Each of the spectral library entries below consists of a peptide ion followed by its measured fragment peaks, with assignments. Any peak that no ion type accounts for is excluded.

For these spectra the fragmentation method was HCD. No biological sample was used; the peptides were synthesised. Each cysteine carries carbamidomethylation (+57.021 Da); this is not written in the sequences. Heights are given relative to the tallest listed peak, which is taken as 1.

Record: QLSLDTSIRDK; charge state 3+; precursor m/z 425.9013
• MZ=129.102|INT=0.04 [y_1-H2O]
• MZ=130.086|INT=0.03 [y_1-NH3]
• MZ=147.113|INT=0.05 [y_1]
• MZ=173.129|INT=0.29 [int(LS-CO)]
• MZ=189.087|INT=0.04 [int(TS)]
• MZ=201.123|INT=0.12 [int(LS)]
• MZ=214.155|INT=0.11 [a_2]
• MZ=217.082|INT=0.03 [int(DT)]
• MZ=224.139|INT=0.05 [b_2-H2O]
• MZ=225.123|INT=0.06 [b_2-NH3]
• MZ=229.118|INT=0.02 [int(LD)]
• MZ=242.150|INT=0.03 [b_2]
• MZ=262.141|INT=0.02 [y_2]
• MZ=266.166|INT=0.02 [y_4++]
• MZ=309.682|INT=0.08 [y_5++]
• MZ=311.171|INT=0.04 [b_3-H2O]
• MZ=312.154|INT=0.04 [b_3-NH3]
• MZ=316.150|INT=0.06 [int(SLD)]
• MZ=345.521|INT=0.03 [y_9+++]
• MZ=351.201|INT=0.04 [y_6-H2O++]
• MZ=360.206|INT=0.39 [y_6++]
• MZ=401.213|INT=0.02 [y_3-NH3]
• MZ=408.714|INT=0.06 [y_7-H2O++]
• MZ=417.195|INT=0.01 [int(SLDT)]
• MZ=417.719|INT=0.59 [y_7++]
• MZ=419.898|INT=1.00 [precursor-H2O+++]
• MZ=424.255|INT=0.06 [b_4-H2O]
• MZ=465.257|INT=0.03 [y_8-H2O++]
• MZ=474.262|INT=0.25 [y_8++]
• MZ=508.772|INT=0.08 [y_9-H2O++]
• MZ=513.313|INT=0.01 [y_4-H2O]
• MZ=517.777|INT=0.73 [y_9++]
• MZ=531.325|INT=0.13 [y_4]
• MZ=539.282|INT=0.21 [b_5-H2O]
• MZ=556.291|INT=0.08 [b_10-H2O++]
• MZ=565.298|INT=0.07 [b_10++]
• MZ=574.319|INT=0.07 [y_10++]
• MZ=600.349|INT=0.02 [y_5-H2O]
• MZ=601.335|INT=0.02 [y_5-NH3]
• MZ=618.357|INT=0.24 [y_5]
• MZ=640.332|INT=0.02 [b_6-H2O]
• MZ=701.395|INT=0.01 [y_6-H2O]
• MZ=719.404|INT=0.15 [y_6]
• MZ=816.418|INT=0.03 [y_7-H2O]
• MZ=817.411|INT=0.02 [y_7-NH3]
• MZ=834.432|INT=0.23 [y_7]
Confidence: confident, 99%

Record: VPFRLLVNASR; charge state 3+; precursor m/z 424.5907
• MZ=112.087|INT=0.10 [immonium R-NH3]
• MZ=120.081|INT=0.21 [immonium F]
• MZ=157.109|INT=0.03 [y_1-H2O]
• MZ=158.092|INT=0.14 [y_1-NH3]
• MZ=169.134|INT=0.05 [a_2]
• MZ=175.119|INT=0.33 [y_1]
• MZ=186.088|INT=0.04 [int(NA)]
• MZ=197.129|INT=0.06 [b_2]
• MZ=214.118|INT=0.03 [int(VN)]
• MZ=227.176|INT=0.03 [int(LL)]
• MZ=244.140|INT=0.02 [y_2-H2O]
• MZ=245.125|INT=0.18 [y_2-NH3]
• MZ=262.152|INT=0.11 [y_2]
• MZ=304.176|INT=0.04 [int(FR)]
• MZ=316.160|INT=0.05 [y_3-NH3]
• MZ=333.188|INT=0.20 [y_3]
• MZ=363.738|INT=0.03 [b_6++]
• MZ=401.229|INT=0.18 [int(PFR)]
• MZ=430.203|INT=0.14 [y_4-NH3]
• MZ=447.230|INT=0.51 [y_4]
• MZ=456.274|INT=0.07 [y_8-NH3++]
• MZ=464.787|INT=0.11 [y_8++]
• MZ=500.300|INT=0.05 [b_4]
• MZ=514.313|INT=0.12 [int(PFRL)]
• MZ=529.278|INT=0.03 [y_5-NH3]
• MZ=529.312|INT=0.02 [y_9-H2O++]
• MZ=529.809|INT=0.10 [y_9-NH3++]
• MZ=538.322|INT=0.62 [y_9++]
• MZ=546.299|INT=0.27 [y_5]
• MZ=577.844|INT=0.09 [y_10-H2O++]
• MZ=578.339|INT=0.12 [y_10-NH3++]
• MZ=585.384|INT=0.03 [a_5]
• MZ=586.848|INT=1.00 [y_10++]
• MZ=613.383|INT=0.03 [b_5]
• MZ=627.397|INT=0.30 [int(PFRLL)]
• MZ=659.384|INT=0.17 [y_6]
• MZ=698.472|INT=0.09 [a_6]
• MZ=726.466|INT=0.13 [b_6]
• MZ=772.468|INT=0.24 [y_7]
• MZ=911.540|INT=0.11 [y_8-NH3]
• MZ=1058.611|INT=0.10 [y_9-NH3]
Confidence: confident, 99%

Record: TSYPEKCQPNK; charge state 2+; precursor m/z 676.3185
• MZ=129.102|INT=0.10 [y_1-H2O]
• MZ=130.086|INT=0.02 [y_1-NH3]
• MZ=136.076|INT=0.94 [immonium Y]
• MZ=147.113|INT=0.05 [y_1]
• MZ=161.092|INT=0.09 [a_2]
• MZ=171.076|INT=0.04 [b_2-H2O]
• MZ=189.087|INT=0.18 [b_2]
• MZ=199.107|INT=0.02 [int(PE-CO)]
• MZ=212.104|INT=0.04 [int(PN)]
• MZ=223.107|INT=0.04 [int(SY-CO)]
• MZ=227.103|INT=0.07 [int(PE)]
• MZ=233.129|INT=0.02 [int(YP-CO)]
• MZ=244.130|INT=0.01 [y_2-NH3]
• MZ=251.102|INT=0.01 [int(SY)]
• MZ=261.123|INT=0.02 [int(YP)]
• MZ=261.155|INT=0.04 [y_2]
• MZ=289.094|INT=0.01 [int(CQ)]
• MZ=334.139|INT=0.27 [b_3-H2O]
• MZ=340.197|INT=0.02 [y_3-H2O]
• MZ=341.182|INT=0.05 [y_3-NH3]
• MZ=352.150|INT=0.03 [b_3]
• MZ=355.197|INT=0.09 [int(PEK)]
• MZ=358.208|INT=0.25 [y_3]
• MZ=390.167|INT=0.02 [int(YPE)]
• MZ=417.191|INT=0.02 [int(KCQ)]
• MZ=443.218|INT=0.03 [y_7-H2O++]
• MZ=449.206|INT=0.02 [b_4]
• MZ=452.217|INT=0.03 [y_7++]
• MZ=468.254|INT=0.02 [y_4-H2O]
• MZ=469.241|INT=0.03 [y_4-NH3]
• MZ=486.269|INT=0.03 [y_4]
• MZ=491.743|INT=0.06 [y_8-H2O++]
• MZ=492.235|INT=0.13 [y_8-NH3++]
• MZ=500.747|INT=0.94 [y_8++]
• MZ=515.229|INT=0.01 [int(PEKC)]
• MZ=573.269|INT=0.03 [y_9-H2O++]
• MZ=573.770|INT=0.07 [y_9-NH3++]
• MZ=578.245|INT=0.01 [b_5]
• MZ=582.279|INT=0.49 [y_9++]
• MZ=625.795|INT=0.07 [y_10++]
• MZ=629.268|INT=0.02 [y_5-NH3]
• MZ=643.287|INT=0.19 [int(PEKCQ)]
• MZ=646.296|INT=0.13 [y_5]
• MZ=667.311|INT=0.06 [precursor-H2O++]
• MZ=667.812|INT=0.08 [precursor-NH3++]
• MZ=740.335|INT=0.02 [int(PEKCQP)]
• MZ=757.358|INT=0.03 [y_6-NH3]
• MZ=774.392|INT=0.16 [y_6]
• MZ=866.370|INT=0.02 [b_7]
• MZ=885.418|INT=0.02 [y_7-H2O]
• MZ=886.414|INT=0.03 [y_7-NH3]
• MZ=903.434|INT=0.14 [y_7]
• MZ=966.434|INT=0.02 [a_8]
• MZ=982.479|INT=0.04 [y_8-H2O]
• MZ=983.465|INT=0.13 [y_8-NH3]
• MZ=994.427|INT=0.09 [b_8]
• MZ=1000.486|INT=1.00 [y_8]
• MZ=1146.528|INT=0.01 [y_9-NH3]
• MZ=1163.551|INT=0.08 [y_9]
• MZ=1250.580|INT=0.01 [y_10]
Confidence: confident, 99%

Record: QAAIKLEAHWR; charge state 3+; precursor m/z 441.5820
• MZ=110.071|INT=0.40 [immonium H]
• MZ=112.087|INT=0.03 [immonium R-NH3]
• MZ=157.134|INT=0.27 [int(AI-CO)]
• MZ=158.092|INT=0.04 [y_1-NH3]
• MZ=159.091|INT=0.10 [immonium W]
• MZ=172.108|INT=0.11 [a_2]
• MZ=175.119|INT=0.41 [y_1]
• MZ=181.109|INT=0.04 [int(AH-CO)]
• MZ=182.092|INT=0.27 [b_2-H2O]
• MZ=183.077|INT=0.11 [b_2-NH3]
• MZ=185.128|INT=0.04 [int(AI)]
• MZ=200.103|INT=0.07 [b_2]
• MZ=209.103|INT=0.13 [int(AH)]
• MZ=214.192|INT=0.02 [int(IK-CO)]
• MZ=215.138|INT=0.09 [int(LE-CO)]
• MZ=242.186|INT=0.12 [int(IK)]
• MZ=243.133|INT=0.07 [int(LE)]
• MZ=249.632|INT=0.42 [y_3++]
• MZ=253.129|INT=0.47 [b_3-H2O]
• MZ=254.113|INT=0.05 [b_3-NH3]
• MZ=271.140|INT=0.04 [b_3]
• MZ=285.150|INT=0.17 [y_4++]
• MZ=296.151|INT=0.04 [int(HW-CO)]
• MZ=304.199|INT=0.12 [b_6-H2O++]
• MZ=314.172|INT=0.03 [int(LEA)]
• MZ=320.134|INT=0.06 [int(EAH-H2O)]
• MZ=324.146|INT=0.06 [int(HW)]
• MZ=338.147|INT=0.11 [int(EAH)]
• MZ=340.667|INT=0.12 [y_5-H2O++]
• MZ=344.171|INT=0.14 [y_2-NH3]
• MZ=349.672|INT=0.05 [y_5++]
• MZ=361.198|INT=0.76 [y_2]
• MZ=366.213|INT=0.28 [b_4-H2O]
• MZ=371.229|INT=0.03 [int(KLE)]
• MZ=395.180|INT=0.04 [int(AHW)]
• MZ=406.214|INT=0.13 [y_6++]
• MZ=426.306|INT=0.05 [int(AIKL)]
• MZ=435.578|INT=0.08 [precursor-H2O+++]
• MZ=435.910|INT=0.09 [precursor-NH3+++]
• MZ=451.231|INT=0.05 [int(LEAH)]
• MZ=461.256|INT=0.03 [y_7-H2O++]
• MZ=461.749|INT=0.10 [y_7-NH3++]
• MZ=470.261|INT=0.35 [y_7++]
• MZ=481.229|INT=0.11 [y_3-NH3]
• MZ=494.308|INT=0.10 [b_5-H2O]
• MZ=498.257|INT=0.51 [y_3]
• MZ=524.229|INT=0.03 [int(EAHW)]
• MZ=526.802|INT=0.04 [y_8++]
• MZ=552.267|INT=0.08 [y_4-NH3]
• MZ=562.321|INT=0.03 [y_9++]
• MZ=569.294|INT=0.83 [y_4]
• MZ=608.377|INT=0.07 [b_6-NH3]
• MZ=680.326|INT=0.14 [y_5-H2O]
• MZ=698.336|INT=1.00 [y_5]
• MZ=737.414|INT=0.03 [b_7-NH3]
• MZ=794.394|INT=0.07 [y_6-NH3]
• MZ=811.420|INT=0.87 [y_6]
• MZ=939.515|INT=0.23 [y_7]
Confidence: confident, 99%

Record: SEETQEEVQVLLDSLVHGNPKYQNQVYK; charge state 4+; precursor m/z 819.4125
• MZ=110.072|INT=0.27 [immonium H]
• MZ=129.102|INT=0.29 [y_1-H2O]
• MZ=136.076|INT=0.27 [immonium Y]
• MZ=147.113|INT=0.19 [y_1]
• MZ=183.113|INT=0.17 [int(SL-H2O)]
• MZ=185.165|INT=0.11 [int(VL-CO)]
• MZ=189.087|INT=0.92 [a_2]
• MZ=199.071|INT=0.10 [b_2-H2O]
• MZ=199.181|INT=0.16 [int(LL-CO)]
• MZ=200.140|INT=0.14 [int(VQ-CO)]
• MZ=201.124|INT=0.25 [int(SL)]
• MZ=212.103|INT=0.13 [int(NP)]
• MZ=213.087|INT=0.25 [int(ET-H2O)]
• MZ=213.160|INT=0.13 [int(VL)]
• MZ=217.082|INT=1.00 [b_2]
• MZ=226.155|INT=0.11 [int(PK)]
• MZ=227.175|INT=0.08 [int(LL)]
• MZ=228.134|INT=0.42 [int(VQ)]
• MZ=229.118|INT=0.14 [int(EV)]
• MZ=230.114|INT=0.29 [int(TQ)]
• MZ=231.097|INT=0.13 [int(ET)]
• MZ=240.099|INT=0.08 [int(QE-H2O)]
• MZ=241.082|INT=0.30 [int(EE-H2O)]
• MZ=243.109|INT=0.09 [int(QN)]
• MZ=258.110|INT=0.14 [int(QE)]
• MZ=259.092|INT=0.28 [int(EE)]
• MZ=298.140|INT=0.12 [int(LDS-H2O)]
• MZ=309.132|INT=0.12 [int(HGN)]
• MZ=310.176|INT=0.34 [y_2]
• MZ=316.151|INT=0.17 [int(LDS)]
• MZ=328.115|INT=0.08 [b_3-H2O]
• MZ=339.167|INT=0.10 [int(EVQ-H2O)]
• MZ=341.146|INT=0.20 [int(ETQ-H2O)]
• MZ=342.205|INT=0.10 [int(LLD)]
• MZ=346.124|INT=0.23 [b_3]
• MZ=357.178|INT=0.13 [int(EVQ)]
• MZ=359.158|INT=0.16 [int(ETQ)]
• MZ=387.153|INT=0.13 [int(QEE)]
• MZ=409.248|INT=0.13 [y_3]
• MZ=429.163|INT=0.10 [b_4-H2O]
• MZ=429.238|INT=0.10 [int(LLDS)]
• MZ=447.174|INT=0.11 [b_4]
• MZ=651.340|INT=0.14 [y_5]
• MZ=704.278|INT=0.08 [b_6]
• MZ=738.372|INT=0.28 [y_12++]
• MZ=779.410|INT=0.15 [y_6]
• MZ=787.915|INT=0.11 [y_13++]
• MZ=788.419|INT=0.13 [y_13++ iso1]
• MZ=833.323|INT=0.11 [b_7]
• MZ=887.961|INT=0.17 [y_15++]
• MZ=914.388|INT=0.08 [b_8-H2O]
• MZ=942.472|INT=0.24 [y_7]
• MZ=945.481|INT=0.22 [y_16++]
• MZ=1002.022|INT=0.27 [y_17++]
• MZ=1058.567|INT=0.24 [y_18++]
• MZ=1108.106|INT=0.11 [y_19++]
• MZ=1167.606|INT=0.39 [y_9]
• MZ=1338.675|INT=0.26 [y_11]
• MZ=1475.742|INT=0.19 [y_12]
Confidence: confident, 99%